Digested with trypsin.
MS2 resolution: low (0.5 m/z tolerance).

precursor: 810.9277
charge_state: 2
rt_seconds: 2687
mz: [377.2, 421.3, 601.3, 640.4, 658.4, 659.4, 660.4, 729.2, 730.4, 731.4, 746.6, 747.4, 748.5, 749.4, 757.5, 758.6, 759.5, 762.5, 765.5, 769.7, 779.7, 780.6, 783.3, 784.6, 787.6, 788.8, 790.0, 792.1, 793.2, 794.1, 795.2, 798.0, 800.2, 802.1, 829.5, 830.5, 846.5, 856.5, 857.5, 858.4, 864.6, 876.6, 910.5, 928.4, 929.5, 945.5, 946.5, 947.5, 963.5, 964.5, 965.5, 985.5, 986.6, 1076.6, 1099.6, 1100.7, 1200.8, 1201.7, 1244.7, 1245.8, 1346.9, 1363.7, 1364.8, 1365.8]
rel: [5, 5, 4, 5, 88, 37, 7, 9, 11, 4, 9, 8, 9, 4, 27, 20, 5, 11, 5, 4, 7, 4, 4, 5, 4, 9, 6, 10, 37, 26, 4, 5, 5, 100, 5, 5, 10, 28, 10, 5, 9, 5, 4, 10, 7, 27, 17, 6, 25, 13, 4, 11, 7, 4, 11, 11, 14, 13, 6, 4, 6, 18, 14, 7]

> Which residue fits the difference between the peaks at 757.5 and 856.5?
Spacing 99.0 -> valine (V), residue mass 99.1.

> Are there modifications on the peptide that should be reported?
No, there is none to report.

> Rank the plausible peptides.
- EKYTNEVVPALTEK: 99%

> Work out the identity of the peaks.
y3 (377.2); b3 (421.3); y6-H2O (640.4); y6 (658.4); y6 isotope (659.4); y13++ (746.6); b6-NH3 (748.5); b6-NH3 isotope (749.4); y7 (757.5); b6 (765.5); precursor-H2O++ (802.1); y8 (856.5); y8 isotope (857.5); b8-H2O (945.5); b8 (963.5); b8 isotope (964.5); y9 (985.5); y9 isotope (986.6); y10 (1099.6); y11 (1200.8); y11 isotope (1201.7); b11 (1244.7); b11 isotope (1245.8); y12 (1363.7); y12 isotope (1364.8)

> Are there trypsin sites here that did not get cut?
Yes: after K2 (1 in all).

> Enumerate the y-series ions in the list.
y3, y6, y7, y8, y9, y10, y11, y12 and y13.